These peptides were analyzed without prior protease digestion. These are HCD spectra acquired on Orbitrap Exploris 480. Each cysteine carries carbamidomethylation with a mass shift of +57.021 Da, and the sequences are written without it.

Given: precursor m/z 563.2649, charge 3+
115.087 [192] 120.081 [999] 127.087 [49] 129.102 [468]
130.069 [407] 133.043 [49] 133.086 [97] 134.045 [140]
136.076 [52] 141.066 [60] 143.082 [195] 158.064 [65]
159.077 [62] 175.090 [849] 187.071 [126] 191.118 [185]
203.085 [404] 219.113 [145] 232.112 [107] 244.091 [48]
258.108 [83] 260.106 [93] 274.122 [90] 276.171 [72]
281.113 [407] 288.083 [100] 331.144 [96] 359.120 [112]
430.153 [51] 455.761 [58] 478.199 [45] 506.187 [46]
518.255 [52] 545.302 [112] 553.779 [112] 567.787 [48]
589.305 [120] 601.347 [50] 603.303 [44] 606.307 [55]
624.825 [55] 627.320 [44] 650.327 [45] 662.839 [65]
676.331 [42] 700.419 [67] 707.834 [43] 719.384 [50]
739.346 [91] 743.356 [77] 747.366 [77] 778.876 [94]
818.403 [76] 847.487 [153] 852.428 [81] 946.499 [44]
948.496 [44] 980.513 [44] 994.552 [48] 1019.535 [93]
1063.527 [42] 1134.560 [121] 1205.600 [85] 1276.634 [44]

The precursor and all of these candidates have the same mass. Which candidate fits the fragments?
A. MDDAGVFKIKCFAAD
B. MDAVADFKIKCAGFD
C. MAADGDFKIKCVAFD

Option C. The number of matched b and y ions is 2 for A, 3 for B and 10 for C.

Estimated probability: 99%
Marked peaks:
m/z 120.081: F immonium
m/z 175.090: a2
m/z 281.113: y2
m/z 203.085: b2
m/z 143.082: int(AA)
m/z 115.087: int(AA-CO)
m/z 191.118: int(AF-CO)
m/z 219.113: int(AF)
m/z 134.045: y1
m/z 187.071: int(AD)
m/z 359.120: int(ADGD)
m/z 232.112: int(CV-CO)
m/z 288.083: int(DGD)
m/z 331.144: int(CVA)
m/z 778.876: y14 2+
m/z 260.106: int(CV)
m/z 739.346: y6
m/z 274.122: b3
m/z 258.108: int(AAD)
m/z 852.428: y7
m/z 743.356: y13 2+
m/z 276.171: int(FK)
m/z 159.077: int(AD-CO)
m/z 133.043: C(cam) immonium
m/z 244.091: int(ADG)
m/z 650.327: y11 2+
m/z 707.834: y12 2+